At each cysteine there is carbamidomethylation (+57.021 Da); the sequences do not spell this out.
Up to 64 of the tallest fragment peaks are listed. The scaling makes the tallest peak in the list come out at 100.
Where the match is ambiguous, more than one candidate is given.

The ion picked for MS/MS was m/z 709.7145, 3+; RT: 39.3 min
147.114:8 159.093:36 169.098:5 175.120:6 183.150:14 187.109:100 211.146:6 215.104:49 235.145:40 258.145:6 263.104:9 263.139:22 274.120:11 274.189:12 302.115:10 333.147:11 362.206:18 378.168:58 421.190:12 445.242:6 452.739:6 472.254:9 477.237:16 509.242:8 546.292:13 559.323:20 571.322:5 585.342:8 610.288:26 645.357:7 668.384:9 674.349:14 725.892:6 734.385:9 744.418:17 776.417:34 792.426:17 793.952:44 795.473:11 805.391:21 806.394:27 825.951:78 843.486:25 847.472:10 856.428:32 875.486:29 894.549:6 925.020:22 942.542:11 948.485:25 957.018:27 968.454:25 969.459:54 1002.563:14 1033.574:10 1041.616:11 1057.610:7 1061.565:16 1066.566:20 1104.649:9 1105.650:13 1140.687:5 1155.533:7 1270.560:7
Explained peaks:
| m/z | ion |
|---|---|
| 147.114 | y1 +K |
| 362.206 | y3 +SQ |
| 509.242 | y4 +M[Oxidation] |
| 610.288 | y5 +T |
| 856.428 | y7 +FV |
| 1066.566 | y9 +PI |
| 668.384 | y11(2+) +RI |
| 725.892 | y12(2+) +D |
| 776.417 | y13(2+) +T |
| 825.951 | y14(2+) +V |
| 875.486 | y15(2+) +V |
| 957.018 | y16(2+) +Y |
| 215.104 | b2 +DV |
| 378.168 | b3 +Y |
| 477.237 | b4 +V |
| 948.485 | b8 |
| 1061.565 | b9 +I |
| 258.145 | y2-NH3 |
| 445.242 | y4-CH4SO |
| 546.292 | y5-CH4SO |
| 645.357 | y6-CH4SO |
| 792.426 | y7-CH4SO |
| 1002.563 | y9-CH4SO |
| 744.418 | y13-CH4SO(2+) |
| 793.952 | y14-CH4SO(2+) |
| 843.486 | y15-CH4SO(2+) |
| 925.020 | y16-CH4SO(2+) |
| 187.109 | a2 |
| 1033.574 | a9 |
| 183.150 | IP-CO internal |
| 211.146 | IP internal |
| 235.145 | VY-CO internal |
| 263.139 | VY internal |
| 472.254 | VTDR internal |
Candidate: DVYVVTDRIPIFVTM[Oxidation]SQK (confident, 99%)
Modified residues: oxidation on M15; Share of listed intensity explained: 67%; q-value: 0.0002; Source protein: Transmembrane glycoprotein NMB (GPNMB, A0A3Q2KSV4); Residues: 228-245; Observed mass: 2126.122 Da
Apparently also in the isolation window: FNWYMDGVEVR (2+), giving y1 175.120, y2 274.189, y5 559.323, y6 674.349, y7 805.391, y8 968.454

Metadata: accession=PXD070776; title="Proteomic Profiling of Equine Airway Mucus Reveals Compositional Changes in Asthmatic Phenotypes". Source organism: Equus caballus. Alcian Blue precipitation of mucus from cell-free BALF, resolubilisation, dialysis, FASP with Lys-C/trypsin digestion, C18 StageTip desalting; nano-LC (PepMap C18, 50 cm) on Q Exactive HF, data-dependent top-15, label-free quantification. Experimental condition: material: airway mucus from bronchoalveolar lavage fluid; extract: Alcian Blue precipitated mucus pellet, FASP tryptic digest. The proteins were cleaved with trypsin. Spectra from Q Exactive HF, fragmentation method HCD.